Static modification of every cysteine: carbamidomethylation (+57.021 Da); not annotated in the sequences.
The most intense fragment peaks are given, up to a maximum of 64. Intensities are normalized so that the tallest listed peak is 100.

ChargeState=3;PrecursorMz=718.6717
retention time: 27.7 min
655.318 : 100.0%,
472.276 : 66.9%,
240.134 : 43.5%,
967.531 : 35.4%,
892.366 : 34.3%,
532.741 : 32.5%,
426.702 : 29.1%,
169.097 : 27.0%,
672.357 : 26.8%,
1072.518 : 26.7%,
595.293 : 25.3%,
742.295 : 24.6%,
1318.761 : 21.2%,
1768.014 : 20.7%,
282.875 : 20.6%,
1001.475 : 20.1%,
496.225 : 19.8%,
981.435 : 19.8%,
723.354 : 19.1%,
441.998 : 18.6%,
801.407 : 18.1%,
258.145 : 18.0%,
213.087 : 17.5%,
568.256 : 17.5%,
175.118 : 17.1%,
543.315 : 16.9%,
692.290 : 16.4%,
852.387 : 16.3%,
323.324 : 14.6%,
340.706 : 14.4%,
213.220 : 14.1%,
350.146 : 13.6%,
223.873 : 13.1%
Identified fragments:
472.276: y(4)
543.315: y(5) +A
672.357: y(6) +E
801.407: y(7) +E
1001.475: y(9) +AE
1072.518: y(10) +A
496.225: b(4)
595.293: b(5) +V
723.354: b(6) +Q
852.387: b(7) +E
426.702: b(7)²⁺
981.435: b(8) +E
258.145: y(2)-H2O
532.741: b(9)-H2O²⁺
568.256: b(10)-H2O²⁺
169.097: int. AP
Leading candidate: SRHDVQEETAAEEEAPVEK - confident
Mods: none
Chemical formula: C88H140N26O37
Mass error: +2.8 ppm
Intensity explained: 48%
Bond coverage: 11 of 18
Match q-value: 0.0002
Protein's organism: Sparus aurata
Precursor neutral mass: 2152.993 Da
Order not shown by the fragments: S1-D4, A11-E12, P16-K19

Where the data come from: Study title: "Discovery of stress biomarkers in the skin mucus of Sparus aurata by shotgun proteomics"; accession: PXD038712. Sample: Sparus aurata. Sample details: material: skin mucus; treatment: hypoxia. Enzymatic digestion was performed using trypsin. Instrument of acquisition: Q Exactive.